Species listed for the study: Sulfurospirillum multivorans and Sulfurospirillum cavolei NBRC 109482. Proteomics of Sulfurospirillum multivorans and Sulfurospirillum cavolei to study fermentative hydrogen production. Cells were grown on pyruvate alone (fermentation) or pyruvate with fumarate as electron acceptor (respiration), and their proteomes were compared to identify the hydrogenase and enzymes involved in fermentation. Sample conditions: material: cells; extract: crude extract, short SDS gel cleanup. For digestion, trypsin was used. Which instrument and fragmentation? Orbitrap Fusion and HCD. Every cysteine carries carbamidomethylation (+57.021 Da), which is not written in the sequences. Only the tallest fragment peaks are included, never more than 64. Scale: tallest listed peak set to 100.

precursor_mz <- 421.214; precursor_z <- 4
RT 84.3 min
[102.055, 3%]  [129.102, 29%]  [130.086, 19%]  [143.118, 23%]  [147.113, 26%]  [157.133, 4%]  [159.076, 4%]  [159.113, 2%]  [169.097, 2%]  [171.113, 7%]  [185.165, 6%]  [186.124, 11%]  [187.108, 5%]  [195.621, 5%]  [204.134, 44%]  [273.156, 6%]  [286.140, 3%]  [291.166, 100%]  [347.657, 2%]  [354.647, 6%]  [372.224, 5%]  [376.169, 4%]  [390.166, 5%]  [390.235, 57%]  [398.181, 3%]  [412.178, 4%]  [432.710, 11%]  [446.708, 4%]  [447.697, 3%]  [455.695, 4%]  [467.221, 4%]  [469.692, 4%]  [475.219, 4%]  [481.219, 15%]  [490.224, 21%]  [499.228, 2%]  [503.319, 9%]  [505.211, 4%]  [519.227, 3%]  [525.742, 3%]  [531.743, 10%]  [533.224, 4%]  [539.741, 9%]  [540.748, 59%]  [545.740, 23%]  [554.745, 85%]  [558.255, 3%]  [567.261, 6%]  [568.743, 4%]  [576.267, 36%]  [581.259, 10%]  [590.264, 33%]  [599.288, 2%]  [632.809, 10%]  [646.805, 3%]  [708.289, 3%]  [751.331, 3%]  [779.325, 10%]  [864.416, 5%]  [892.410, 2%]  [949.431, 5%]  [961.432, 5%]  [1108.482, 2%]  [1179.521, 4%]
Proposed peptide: AVDAALEAISEALVSGK with a calcium ion in place of two protons (+37.947 Da) (unlocalised), 90%
Taxon: Sulfurospirillum multivorans; Precursor neutral mass: 1680.827 Da
Identified fragments:
147.113 y(1)
204.134 y(2)
291.166 y(3)
390.235 y(4)
195.621 y(4)²⁺
503.319 y(5)
171.113 b(2)
286.140 b(3)
708.289 b(7)
779.325 b(8)
892.410 b(9)
1108.482 b(11)
1179.521 b(12)
129.102 y(1)-H2O
130.086 y(1)-NH3
186.124 y(2)-H2O
187.108 y(2)-NH3
273.156 y(3)-H2O
372.224 y(4)-H2O
961.432 b(10)-H2O
143.118 a(2)
751.331 a(8)
864.416 a(9)
102.055 imm. E